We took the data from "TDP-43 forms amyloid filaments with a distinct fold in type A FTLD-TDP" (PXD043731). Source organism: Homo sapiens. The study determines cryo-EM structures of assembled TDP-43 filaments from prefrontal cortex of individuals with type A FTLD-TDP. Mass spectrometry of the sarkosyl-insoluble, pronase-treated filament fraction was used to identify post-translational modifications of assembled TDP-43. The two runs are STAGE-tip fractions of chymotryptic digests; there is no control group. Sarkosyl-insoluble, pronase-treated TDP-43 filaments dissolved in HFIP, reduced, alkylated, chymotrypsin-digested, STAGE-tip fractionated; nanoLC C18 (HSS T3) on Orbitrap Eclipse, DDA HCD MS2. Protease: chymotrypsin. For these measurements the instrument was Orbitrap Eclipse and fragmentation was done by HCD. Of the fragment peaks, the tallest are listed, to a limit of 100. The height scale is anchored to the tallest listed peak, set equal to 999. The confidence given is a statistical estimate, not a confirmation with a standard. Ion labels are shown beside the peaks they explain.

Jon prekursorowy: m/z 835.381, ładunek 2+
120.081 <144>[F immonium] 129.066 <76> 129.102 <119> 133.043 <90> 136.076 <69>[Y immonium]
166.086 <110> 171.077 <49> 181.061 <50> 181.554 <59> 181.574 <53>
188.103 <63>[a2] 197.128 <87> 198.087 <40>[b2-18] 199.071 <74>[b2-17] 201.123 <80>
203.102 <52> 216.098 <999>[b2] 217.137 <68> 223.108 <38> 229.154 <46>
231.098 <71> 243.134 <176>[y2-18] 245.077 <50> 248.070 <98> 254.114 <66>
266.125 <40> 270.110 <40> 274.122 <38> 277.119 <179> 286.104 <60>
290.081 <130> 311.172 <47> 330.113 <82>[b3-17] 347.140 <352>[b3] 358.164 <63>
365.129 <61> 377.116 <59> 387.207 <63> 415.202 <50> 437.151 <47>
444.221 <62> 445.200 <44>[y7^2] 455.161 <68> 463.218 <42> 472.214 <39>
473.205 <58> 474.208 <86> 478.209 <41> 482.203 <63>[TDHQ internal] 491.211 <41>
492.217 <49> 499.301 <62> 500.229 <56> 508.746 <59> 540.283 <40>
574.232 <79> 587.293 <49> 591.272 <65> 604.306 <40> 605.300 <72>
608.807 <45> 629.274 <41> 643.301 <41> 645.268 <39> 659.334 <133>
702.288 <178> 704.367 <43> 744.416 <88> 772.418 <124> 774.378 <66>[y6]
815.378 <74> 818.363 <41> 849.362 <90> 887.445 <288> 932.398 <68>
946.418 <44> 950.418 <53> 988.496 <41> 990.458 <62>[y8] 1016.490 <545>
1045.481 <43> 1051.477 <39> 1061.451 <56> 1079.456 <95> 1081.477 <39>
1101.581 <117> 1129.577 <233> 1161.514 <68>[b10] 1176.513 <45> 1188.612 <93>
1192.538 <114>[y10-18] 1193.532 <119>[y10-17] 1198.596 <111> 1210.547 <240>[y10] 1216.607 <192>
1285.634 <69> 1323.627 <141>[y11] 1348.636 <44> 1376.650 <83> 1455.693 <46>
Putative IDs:
1) TNMLGYTDHQFTEL	0.99
Elemental formula: C73H108N18O25S | Backbone bonds with an ion: 7 of 13 | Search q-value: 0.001 | Protein: Citrate synthase, mitochondrial (CS, O75390) | Taxon: Homo sapiens